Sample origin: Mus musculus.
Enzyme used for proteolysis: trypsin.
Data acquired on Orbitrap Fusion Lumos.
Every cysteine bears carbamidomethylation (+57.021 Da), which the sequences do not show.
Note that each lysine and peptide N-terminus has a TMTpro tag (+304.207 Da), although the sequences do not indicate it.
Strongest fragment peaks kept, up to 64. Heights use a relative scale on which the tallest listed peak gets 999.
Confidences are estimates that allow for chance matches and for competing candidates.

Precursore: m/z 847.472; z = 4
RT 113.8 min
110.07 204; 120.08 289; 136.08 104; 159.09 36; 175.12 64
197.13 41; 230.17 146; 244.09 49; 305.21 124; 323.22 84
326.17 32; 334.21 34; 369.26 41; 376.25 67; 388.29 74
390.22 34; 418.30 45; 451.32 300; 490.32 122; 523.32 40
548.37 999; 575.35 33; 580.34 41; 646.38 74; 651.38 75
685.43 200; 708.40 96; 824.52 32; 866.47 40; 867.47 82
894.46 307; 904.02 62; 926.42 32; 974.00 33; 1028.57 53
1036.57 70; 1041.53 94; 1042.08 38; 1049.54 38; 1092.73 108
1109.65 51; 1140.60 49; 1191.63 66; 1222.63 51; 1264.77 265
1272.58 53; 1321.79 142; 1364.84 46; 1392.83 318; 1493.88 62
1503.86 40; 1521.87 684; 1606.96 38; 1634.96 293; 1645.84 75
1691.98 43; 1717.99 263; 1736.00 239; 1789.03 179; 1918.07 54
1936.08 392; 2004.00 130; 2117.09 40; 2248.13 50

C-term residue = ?
That is lysine (K).

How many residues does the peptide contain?
22 amino acid residues.

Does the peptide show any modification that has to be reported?
Negative.

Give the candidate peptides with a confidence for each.
KIEIGDGAELTAEFLYDEVHPK [almost certain]

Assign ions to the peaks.
548.37: y2; 1521.87: b9; 1936.08: b13; 1392.83: b8; 451.32: y1; 1634.96: b10; 120.08: F immonium; 1264.77: b6; 1717.99: b11-18; 1736.00: b11; 110.07: H immonium; 685.43: y3; 1789.03: b12-18; 1321.79: b7; 305.21: cleaved tag; 490.32: b3(2+); 1092.73: b4; 136.08: Y immonium; 1191.63: y7; 904.02: b12(2+); 1493.88: a9; 1918.07: b13-18; 1028.57: y6; 244.09: internal-DGA; 1364.84: a8; 369.26: b1(2+); 1503.86: b9-18; 1606.96: a10; 1042.08: b14(2+)

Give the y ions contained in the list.
y1, y2, y3, y6 and y7.

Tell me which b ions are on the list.
b1, b3, b4, b6, b7, b8, b9, b10, b11, b12, b13 and b14.

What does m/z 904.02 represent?
Peak at m/z 904.02, assigned b12(2+): the first 12 residues (KIEIGDGAELTA), charge 2+.